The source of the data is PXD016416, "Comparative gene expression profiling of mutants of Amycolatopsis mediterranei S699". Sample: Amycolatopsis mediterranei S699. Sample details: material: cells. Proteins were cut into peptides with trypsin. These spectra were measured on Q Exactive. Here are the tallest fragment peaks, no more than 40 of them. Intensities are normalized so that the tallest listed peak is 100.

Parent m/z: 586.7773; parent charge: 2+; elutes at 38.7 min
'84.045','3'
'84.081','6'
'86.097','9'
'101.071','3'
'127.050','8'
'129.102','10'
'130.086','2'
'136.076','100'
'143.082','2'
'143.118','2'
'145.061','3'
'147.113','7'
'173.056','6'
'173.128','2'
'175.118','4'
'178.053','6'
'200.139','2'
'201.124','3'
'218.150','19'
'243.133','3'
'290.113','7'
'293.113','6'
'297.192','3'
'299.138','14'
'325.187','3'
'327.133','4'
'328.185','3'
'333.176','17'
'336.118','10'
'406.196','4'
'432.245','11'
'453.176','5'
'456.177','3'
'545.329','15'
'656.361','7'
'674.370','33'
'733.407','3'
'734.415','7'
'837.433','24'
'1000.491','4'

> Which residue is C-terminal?
K = lysine.

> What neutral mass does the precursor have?
The expression (m/z − 1.00728) × 2 evaluates to 1171.540 Da.

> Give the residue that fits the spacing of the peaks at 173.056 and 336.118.
The distance between the peaks is 163.062, which fits the residue mass of tyrosine (Y), 163.063.

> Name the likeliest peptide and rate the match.
GDYYELVDAK 99%

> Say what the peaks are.
84.05 is imm E-18, 84.08 is imm K-17, 86.10 is imm L/I, 129.10 is y1-18, 130.09 is y1-17, 136.08 is imm Y, 145.06 is a2, 147.11 is y1, 173.06 is b2, 200.14 is y2-18, 201.12 is y2-17, 218.15 is y2, 243.13 is int. EL, 293.11 is int. YE, 299.14 is int. YY-28, 327.13 is int. YY, 328.19 is int. LVD, 333.18 is y3, 336.12 is b3, 406.20 is int. YEL, 432.25 is y4, 456.18 is int. YYE, 545.33 is y5, 656.36 is y6-18, 674.37 is y6, 837.43 is y7, 1000.49 is y8

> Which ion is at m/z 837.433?
Ion y7 is the peak at m/z 837.433: the last 7 residues (YELVDAK), charge 1+.